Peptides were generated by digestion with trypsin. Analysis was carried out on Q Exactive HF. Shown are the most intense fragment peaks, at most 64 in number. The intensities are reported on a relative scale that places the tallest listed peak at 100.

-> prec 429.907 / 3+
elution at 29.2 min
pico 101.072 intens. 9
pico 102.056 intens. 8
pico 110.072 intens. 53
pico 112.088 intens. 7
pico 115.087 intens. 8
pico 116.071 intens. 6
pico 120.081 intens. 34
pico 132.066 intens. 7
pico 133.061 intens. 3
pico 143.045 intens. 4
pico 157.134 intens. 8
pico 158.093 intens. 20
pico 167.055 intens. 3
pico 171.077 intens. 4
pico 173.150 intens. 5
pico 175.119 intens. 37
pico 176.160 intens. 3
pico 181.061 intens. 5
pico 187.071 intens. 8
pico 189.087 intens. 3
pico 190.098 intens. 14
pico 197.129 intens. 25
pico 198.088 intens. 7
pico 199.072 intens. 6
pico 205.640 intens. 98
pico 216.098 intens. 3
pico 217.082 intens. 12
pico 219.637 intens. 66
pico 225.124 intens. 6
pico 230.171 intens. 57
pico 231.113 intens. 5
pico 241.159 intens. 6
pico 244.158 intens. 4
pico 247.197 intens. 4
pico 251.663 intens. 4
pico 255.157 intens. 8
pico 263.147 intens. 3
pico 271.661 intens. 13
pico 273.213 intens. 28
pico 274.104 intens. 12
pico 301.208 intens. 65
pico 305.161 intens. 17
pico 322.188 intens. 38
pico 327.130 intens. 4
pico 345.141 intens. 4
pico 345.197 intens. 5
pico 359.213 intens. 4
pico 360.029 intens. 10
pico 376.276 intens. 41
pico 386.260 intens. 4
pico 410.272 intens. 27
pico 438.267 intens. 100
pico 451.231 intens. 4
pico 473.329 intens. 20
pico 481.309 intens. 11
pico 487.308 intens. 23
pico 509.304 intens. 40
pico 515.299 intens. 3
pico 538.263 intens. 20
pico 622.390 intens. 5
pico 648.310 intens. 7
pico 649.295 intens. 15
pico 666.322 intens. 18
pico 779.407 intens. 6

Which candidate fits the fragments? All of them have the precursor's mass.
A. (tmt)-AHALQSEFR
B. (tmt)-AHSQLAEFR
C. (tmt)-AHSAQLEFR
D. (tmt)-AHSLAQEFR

The answer is A.

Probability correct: 99%
Ions assigned: 175.119 = y1 | 322.188 = y2 | 451.231 = y3 | 538.263 = y4 | 666.322 = y5 | 779.407 = y6 | 301.208 = b1 | 438.267 = b2 | 219.637 = b2^2 | 509.304 = b3 | 255.157 = b3^2 | 622.390 = b4 | 158.093 = y1-NH3 | 305.161 = y2-NH3 | 648.310 = y5-H2O | 649.295 = y5-NH3 | 273.213 = a1 | 410.272 = a2 | 481.309 = a3 | 189.087 = internal-SE-CO | 198.088 = internal-QS-H2O | 199.072 = internal-SE-H2O | 216.098 = internal-QS | 217.082 = internal-SE | 327.130 = internal-QSE-H2O | 345.141 = internal-QSE | 101.072 = Imm-Q | 102.056 = Imm-E | 110.072 = Imm-H | 112.088 = Imm-R-NH3 | 120.081 = Imm-F | 230.171 = tag ion